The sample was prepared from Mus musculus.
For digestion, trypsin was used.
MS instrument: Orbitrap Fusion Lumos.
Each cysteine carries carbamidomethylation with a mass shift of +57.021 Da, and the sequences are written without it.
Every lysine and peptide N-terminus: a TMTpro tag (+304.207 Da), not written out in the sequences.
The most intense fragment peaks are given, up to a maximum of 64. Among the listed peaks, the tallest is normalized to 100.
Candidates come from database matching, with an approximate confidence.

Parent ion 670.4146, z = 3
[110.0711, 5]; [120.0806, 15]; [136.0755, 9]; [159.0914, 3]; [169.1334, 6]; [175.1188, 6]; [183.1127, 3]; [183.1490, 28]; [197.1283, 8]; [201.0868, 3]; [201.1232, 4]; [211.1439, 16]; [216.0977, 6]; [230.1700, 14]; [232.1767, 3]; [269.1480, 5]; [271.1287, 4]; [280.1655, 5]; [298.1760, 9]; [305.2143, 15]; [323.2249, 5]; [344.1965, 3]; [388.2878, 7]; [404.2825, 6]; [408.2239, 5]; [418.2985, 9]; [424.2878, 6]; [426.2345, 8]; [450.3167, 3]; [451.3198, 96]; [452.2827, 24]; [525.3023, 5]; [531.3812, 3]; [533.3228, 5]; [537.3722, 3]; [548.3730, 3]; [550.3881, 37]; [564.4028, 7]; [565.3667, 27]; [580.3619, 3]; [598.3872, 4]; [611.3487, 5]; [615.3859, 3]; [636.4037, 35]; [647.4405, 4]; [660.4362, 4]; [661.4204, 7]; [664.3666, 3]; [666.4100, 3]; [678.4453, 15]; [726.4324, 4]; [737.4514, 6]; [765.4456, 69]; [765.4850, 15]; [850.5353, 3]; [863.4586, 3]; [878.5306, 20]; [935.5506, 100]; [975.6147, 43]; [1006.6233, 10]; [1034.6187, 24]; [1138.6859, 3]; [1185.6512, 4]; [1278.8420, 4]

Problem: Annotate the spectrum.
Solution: 451.3198: y1, 550.3881: y2, 678.4453: y3, 765.4850: y4, 975.6147: y6, 452.2827: b1, 565.3667: b2, 636.4037: b3, 765.4456: b4, 878.5306: b5, 935.5506: b6, 1034.6187: b7, 660.4362: y3-H2O, 661.4204: y3-NH3, 424.2878: a1, 537.3722: a2, 737.4514: a4, 850.5353: a5, 1006.6233: a7, 169.1334: VP-CO internal, 183.1127: LS-H2O internal, 183.1490: PL-CO internal, 197.1283: VP internal, 201.0868: AE internal, 201.1232: LS internal, 211.1439: PL internal, 216.0977: SQ internal, 280.1655: PLS-H2O internal, 298.1760: PLS internal, 426.2345: PLSQ internal, 525.3023: PLSQV internal, 120.0806: Imm-F, 305.2143: intact tag

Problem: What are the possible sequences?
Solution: FIAELGVPLSQVK
How sure: very strong, 99%
Close rivals: nothing close

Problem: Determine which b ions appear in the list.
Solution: b1, b2, b3, b4, b5, b6 and b7.

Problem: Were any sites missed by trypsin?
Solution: There are none.